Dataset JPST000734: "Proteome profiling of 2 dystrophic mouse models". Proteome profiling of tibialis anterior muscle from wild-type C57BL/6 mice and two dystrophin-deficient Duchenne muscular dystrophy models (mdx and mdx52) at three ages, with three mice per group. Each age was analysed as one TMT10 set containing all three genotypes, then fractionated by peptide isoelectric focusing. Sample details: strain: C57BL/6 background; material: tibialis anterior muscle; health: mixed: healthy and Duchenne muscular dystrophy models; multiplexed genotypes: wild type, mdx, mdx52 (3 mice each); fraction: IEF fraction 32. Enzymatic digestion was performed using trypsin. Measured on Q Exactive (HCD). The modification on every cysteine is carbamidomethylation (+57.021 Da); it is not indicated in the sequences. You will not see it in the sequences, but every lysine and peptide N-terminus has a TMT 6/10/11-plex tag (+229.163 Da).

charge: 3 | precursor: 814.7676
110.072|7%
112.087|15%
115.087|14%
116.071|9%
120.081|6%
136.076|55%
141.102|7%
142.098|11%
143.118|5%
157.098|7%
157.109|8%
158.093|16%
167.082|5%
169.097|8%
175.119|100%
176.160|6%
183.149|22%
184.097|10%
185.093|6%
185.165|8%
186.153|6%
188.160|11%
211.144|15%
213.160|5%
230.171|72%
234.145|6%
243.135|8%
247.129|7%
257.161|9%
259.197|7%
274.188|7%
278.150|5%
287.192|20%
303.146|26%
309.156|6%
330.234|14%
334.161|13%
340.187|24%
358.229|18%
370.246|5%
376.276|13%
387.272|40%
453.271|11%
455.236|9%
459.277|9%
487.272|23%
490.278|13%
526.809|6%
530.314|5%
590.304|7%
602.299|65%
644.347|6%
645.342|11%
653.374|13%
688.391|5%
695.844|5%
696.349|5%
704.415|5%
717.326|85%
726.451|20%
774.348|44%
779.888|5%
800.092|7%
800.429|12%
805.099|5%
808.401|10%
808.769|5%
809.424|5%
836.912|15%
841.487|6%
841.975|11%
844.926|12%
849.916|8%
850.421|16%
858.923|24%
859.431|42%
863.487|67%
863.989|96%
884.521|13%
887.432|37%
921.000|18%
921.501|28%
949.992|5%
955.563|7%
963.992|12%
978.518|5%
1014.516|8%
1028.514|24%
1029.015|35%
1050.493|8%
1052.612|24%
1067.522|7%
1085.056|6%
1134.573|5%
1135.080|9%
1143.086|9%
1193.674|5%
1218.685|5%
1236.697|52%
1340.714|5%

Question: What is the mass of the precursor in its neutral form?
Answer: Evaluating 3 × (m/z − 1.00728) gives 2441.281 Da.

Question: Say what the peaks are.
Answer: 175.119 = y1+ +R; 274.188 = y2+ +V; 387.272 = y3+ +L; 726.451 = y6+ +PLE; 884.521 = y8+ +GT; 955.563 = y9+ +A; 1052.612 = y10+ +P; 526.809 = y10++; 1236.697 = y12+ +PS; 863.487 = y16++; 921.000 = y17++ +D; 978.518 = y18++ +D; 287.192 = b1+ +G; 358.229 = b2+ +A; 487.272 = b3+ +E; 602.299 = b4+ +D; 717.326 = b5+ +D; 774.348 = b6+ +G; 887.432 = b7+ +I; 1050.493 = b8+ +Y; 695.844 = b11++ +RPS; 779.888 = b13++ +PA; 808.401 = b14++ +G; 858.923 = b15++ +T; 963.992 = b17++ +PL; 1028.514 = b18++ +E; 1085.056 = b19++ +L; 157.109 = y1-H2O+; 158.093 = y1-NH3+; 257.161 = y2-NH3+; 370.246 = y3-NH3+; 1218.685 = y12-H2O+; 688.391 = y13-NH3++; 849.916 = b15-H2O++; 259.197 = a1+; 330.234 = a2+; 459.277 = a3+; 859.431 = a7+; 808.769 = prec-H2O+++; 141.102 = PA-CO internal; 157.098 = PS-CO internal; 167.082 = PS-H2O internal; 169.097 = PA internal; 183.149 = PL-CO internal; 185.093 = PS internal; 185.165 = LV-CO internal; 211.144 = PL internal; 213.160 = LV internal; 243.135 = LE internal; 340.187 = PLE internal; 453.271 = PLEL internal; 490.278 = GIYR internal; 112.087 = imm(R-NH3); 136.076 = imm(Y); 230.171 = whole tag; 696.349 = b11++ isotope; 850.421 = b15-H2O++ isotope; 863.989 = y16++ isotope; 921.501 = y17++ isotope; 1029.015 = b18++ isotope

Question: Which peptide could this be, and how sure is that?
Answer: GAEDDGIYRPSPAGTPLELVR
How sure: very strong, 99%

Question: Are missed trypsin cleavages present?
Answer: No site was missed.

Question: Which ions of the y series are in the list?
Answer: y1, y2, y3, y6, y8, y9, y10, y12, y16, y17 and y18.